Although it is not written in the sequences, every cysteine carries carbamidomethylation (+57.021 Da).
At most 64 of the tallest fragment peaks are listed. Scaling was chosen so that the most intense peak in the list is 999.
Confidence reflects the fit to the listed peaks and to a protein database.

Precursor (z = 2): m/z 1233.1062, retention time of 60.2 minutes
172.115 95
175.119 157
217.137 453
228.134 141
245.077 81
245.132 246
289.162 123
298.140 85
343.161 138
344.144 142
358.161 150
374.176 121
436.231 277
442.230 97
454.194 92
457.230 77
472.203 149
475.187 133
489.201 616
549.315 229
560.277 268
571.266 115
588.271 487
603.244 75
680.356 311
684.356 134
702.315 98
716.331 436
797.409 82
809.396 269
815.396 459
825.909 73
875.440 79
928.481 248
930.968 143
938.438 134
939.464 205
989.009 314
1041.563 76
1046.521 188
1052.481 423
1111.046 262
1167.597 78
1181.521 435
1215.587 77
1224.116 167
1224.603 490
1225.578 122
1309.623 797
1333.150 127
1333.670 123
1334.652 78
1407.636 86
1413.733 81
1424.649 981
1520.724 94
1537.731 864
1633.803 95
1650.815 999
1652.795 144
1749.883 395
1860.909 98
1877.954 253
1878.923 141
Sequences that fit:
#1 MIEDVQVLLDKENEEMLFNR (almost certain)
Elemental formula: C106H173N27O36S2
Precursor error: +0.0 ppm
Share of listed intensity explained: 85%
Protein match: Carboxypeptidase A2 (CPA2, P48052)
Residues: 91-110
Organism: Homo sapiens
Residues whose order the peaks leave open: none
Fragment assignments:
m/z 1650.82: y13
m/z 1424.65: y11
m/z 1537.73: y12
m/z 1309.62: y10
m/z 489.20: b4
m/z 1224.60: p-NH3++
m/z 588.27: b5
m/z 815.40: b7
m/z 217.14: a2
m/z 716.33: b6
m/z 1181.52: y9
m/z 1052.48: y8
m/z 1749.88: y14
m/z 989.01: y16++
m/z 680.36: y5
m/z 436.23: y3
m/z 809.40: y6
m/z 560.28: a5
m/z 1111.05: y18++
m/z 1877.95: y15
m/z 928.48: b8
m/z 245.13: b2
m/z 549.32: y4
m/z 1046.52: y17++
m/z 175.12: y1
m/z 358.16: int. IED
m/z 472.20: int. EDVQ
m/z 930.97: y15-NH3++
m/z 344.14: int. EDV
m/z 228.13: int. VQ
m/z 343.16: int. DVQ
m/z 938.44: y7
m/z 289.16: y2
m/z 374.18: b3
m/z 1860.91: y15-NH3
m/z 442.23: int. DVQV
m/z 1633.80: y13-NH3
m/z 1413.73: b12
m/z 245.08: int. ED
m/z 875.44: y14++
m/z 1167.60: y19++
m/z 457.23: int. IEDV
m/z 1041.56: b9
m/z 825.91: y13++

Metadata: Organism(s): Homo sapiens. Fragmentation: HCD.